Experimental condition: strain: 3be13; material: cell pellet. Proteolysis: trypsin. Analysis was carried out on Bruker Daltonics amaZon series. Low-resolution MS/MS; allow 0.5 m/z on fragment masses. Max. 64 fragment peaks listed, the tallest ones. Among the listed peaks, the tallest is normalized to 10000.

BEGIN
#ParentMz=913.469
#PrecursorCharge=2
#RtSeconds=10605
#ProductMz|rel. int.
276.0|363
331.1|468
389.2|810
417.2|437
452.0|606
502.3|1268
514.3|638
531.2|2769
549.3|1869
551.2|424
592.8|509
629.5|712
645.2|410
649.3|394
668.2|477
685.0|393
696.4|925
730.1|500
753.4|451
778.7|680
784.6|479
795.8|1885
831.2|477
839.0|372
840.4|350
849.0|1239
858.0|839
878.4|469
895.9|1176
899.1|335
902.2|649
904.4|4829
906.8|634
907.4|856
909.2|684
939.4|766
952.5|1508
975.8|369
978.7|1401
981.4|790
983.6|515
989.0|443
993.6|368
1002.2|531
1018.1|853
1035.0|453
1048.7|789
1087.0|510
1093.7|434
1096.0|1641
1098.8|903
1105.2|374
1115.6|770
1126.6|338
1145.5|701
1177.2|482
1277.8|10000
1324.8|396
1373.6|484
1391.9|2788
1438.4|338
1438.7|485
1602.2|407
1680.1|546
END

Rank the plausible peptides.
  FSSLNPSDSLEFLLEK (99%)

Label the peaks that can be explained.
389.2 -> y3; 417.2 -> b4-18; 502.3 -> y4; 531.2 -> b5-18; 549.3 -> b5; 629.5 -> b6-17; 649.3 -> y5; 696.4 -> y12(2+); 778.7 -> y6; 904.4 -> precursor-18(2+); 907.4 -> a9; 978.7 -> y8; 1048.7 -> b10; 1093.7 -> y9; 1277.8 -> y11; 1324.8 -> b12; 1391.9 -> y12; 1680.1 -> b15

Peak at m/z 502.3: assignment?
That peak, m/z 502.3, is y4: the last 4 residues (LLEK), charge 1+.

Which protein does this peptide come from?
Transcription termination factor Rho (rho_2, A0A5K8A2K6, Desulfosarcina ovata), residues 384 to 399 (shared; other genes: 1).

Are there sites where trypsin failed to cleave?
Count: 0.